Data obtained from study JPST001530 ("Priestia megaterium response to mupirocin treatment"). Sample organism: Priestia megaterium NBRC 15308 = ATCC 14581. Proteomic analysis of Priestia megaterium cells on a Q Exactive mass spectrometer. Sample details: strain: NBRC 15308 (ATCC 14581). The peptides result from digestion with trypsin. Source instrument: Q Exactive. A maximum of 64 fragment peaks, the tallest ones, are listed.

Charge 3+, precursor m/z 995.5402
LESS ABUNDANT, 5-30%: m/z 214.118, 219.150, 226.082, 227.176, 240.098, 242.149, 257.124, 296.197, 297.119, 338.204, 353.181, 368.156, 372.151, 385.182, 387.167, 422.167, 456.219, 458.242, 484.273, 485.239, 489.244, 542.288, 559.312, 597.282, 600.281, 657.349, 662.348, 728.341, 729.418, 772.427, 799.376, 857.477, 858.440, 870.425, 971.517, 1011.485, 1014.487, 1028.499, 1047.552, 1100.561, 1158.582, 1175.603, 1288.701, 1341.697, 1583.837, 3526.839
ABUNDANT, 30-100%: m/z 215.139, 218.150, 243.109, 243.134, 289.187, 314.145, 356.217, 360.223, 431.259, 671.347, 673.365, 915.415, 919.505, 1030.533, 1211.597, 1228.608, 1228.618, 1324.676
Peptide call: ITVGTKEQNEQIIELLQQFVNQAAAKA (prob. 0.99)
PTMs: none
Elemental formula: C131H218N36O43
Mass error: +0.3 ppm
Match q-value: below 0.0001
Protein match: Histidinol-phosphate aminotransferase (hisC, A0A0B6A6A0)
Taxon: Priestia megaterium
Measured neutral mass: 2983.599 Da
Peak identities:
218.15  y2
289.19  y3
360.22  y4
431.26  y5
559.31  y6
673.37  y7
772.43  y8
919.51  y9
1047.55  y10
1175.60  y11
1288.70  y12
215.14  b2
729.42  b7
857.48  b8
971.52  b9
1100.56  b10
1228.62  b11
1341.70  b12
671.35  b12^2
1583.84  b14
542.29  y6-NH3
1030.53  y10-NH3
1158.58  y11-NH3
296.20  b3-H2O
1211.60  b11-NH3
1324.68  b12-NH3
662.35  b12-H2O^2
214.12  internal-VN
227.18  internal-II
242.15  internal-QI
243.11  internal-QN
243.13  internal-IE
257.12  internal-QQ
314.15  internal-NQA
338.20  internal-IIE-H2O
356.22  internal-IIE
372.15  internal-EQN
385.18  internal-NQAA
484.27  internal-EQII
489.24  internal-QFVN